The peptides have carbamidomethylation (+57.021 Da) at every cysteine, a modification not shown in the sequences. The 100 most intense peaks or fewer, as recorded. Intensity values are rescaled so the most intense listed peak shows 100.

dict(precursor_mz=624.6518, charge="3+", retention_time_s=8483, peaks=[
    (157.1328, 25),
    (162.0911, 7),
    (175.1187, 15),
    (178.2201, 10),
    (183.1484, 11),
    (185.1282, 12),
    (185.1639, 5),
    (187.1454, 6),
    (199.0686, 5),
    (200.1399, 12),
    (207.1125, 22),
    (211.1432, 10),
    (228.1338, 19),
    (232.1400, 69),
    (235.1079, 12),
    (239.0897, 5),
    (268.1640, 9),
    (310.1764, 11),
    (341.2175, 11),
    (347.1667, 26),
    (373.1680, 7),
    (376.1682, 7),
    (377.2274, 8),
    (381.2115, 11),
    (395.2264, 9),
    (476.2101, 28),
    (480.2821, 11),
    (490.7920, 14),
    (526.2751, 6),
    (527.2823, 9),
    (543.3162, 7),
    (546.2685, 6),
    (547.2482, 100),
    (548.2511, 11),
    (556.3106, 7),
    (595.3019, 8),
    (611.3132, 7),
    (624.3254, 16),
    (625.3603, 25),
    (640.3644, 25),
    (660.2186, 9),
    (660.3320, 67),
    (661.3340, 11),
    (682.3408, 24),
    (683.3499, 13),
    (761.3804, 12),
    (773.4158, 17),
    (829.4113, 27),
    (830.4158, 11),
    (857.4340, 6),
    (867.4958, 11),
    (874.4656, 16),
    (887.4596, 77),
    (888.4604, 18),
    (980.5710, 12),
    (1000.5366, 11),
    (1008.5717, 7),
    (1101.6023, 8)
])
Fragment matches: y2 (310.1764) | y3 (381.2115) | y4 (480.2821) | y5 (595.3019) | y6 (682.3408) | y7 (829.4113) | b2 (185.1282) | a2 (157.1328) | y6 iso1 (683.3499) | y7 iso1 (830.4158)
Proposed peptide: AIATLMVDDLFSDVAYK
How sure: probable
Modified residues: none
Calculated mass: 1870.9387 Da
Error: -2.7 ppm
Organism: Homo sapiens
Observed mass: 1870.934 Da
Stretches of unproven order: A1-I2, A3-L10, Y16-K17

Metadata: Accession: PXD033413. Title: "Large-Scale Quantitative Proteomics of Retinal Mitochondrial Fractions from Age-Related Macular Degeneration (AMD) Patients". The specimen is from Homo sapiens. Experimental condition: material: retinal pigment epithelium, organelle-enriched fraction; clinical group: no AMD (Minnesota Grading System stage 1). The proteins had been digested by trypsin. The spectra were recorded on Orbitrap Fusion Lumos.